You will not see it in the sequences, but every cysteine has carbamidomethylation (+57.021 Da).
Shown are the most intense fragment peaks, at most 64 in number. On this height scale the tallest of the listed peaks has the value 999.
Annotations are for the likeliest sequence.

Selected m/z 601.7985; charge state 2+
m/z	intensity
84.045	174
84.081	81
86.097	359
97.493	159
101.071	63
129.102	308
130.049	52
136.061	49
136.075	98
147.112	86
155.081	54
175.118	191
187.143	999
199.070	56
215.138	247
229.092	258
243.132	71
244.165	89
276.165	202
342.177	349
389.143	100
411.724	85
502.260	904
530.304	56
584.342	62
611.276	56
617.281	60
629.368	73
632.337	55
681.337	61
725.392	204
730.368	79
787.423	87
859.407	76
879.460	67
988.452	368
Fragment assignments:
- y1 +R, 175.12
- y2 +T, 276.17
- y4 +PE, 502.26
- y5 +D, 617.28
- y6 +L, 730.37
- y7 +E, 859.41
- y8 +E, 988.45
- b2 +TL, 215.14
- a2, 187.14
- internal-LE, 243.13
- immonium E-18, 84.05
- immonium L/I, 86.10
Possible identities:
1. TLEELDPETR [99%]
PTMs: none
Bonds covered: 7 of 9
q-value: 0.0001
Precursor neutral mass: 1201.582 Da
Residues the ladder does not order: T1-L2, P7-E8

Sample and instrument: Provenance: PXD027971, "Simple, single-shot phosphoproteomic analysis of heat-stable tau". Species in the dataset: Macaca mulatta and Rattus norvegicus. Sample conditions: material: dorsolateral prefrontal cortex; time: 7 years of age; age group: young; extract: heat-stable fraction, total lysate (unenriched). Digestion enzyme: trypsin. Tandem mass spectra were obtained on Q Exactive.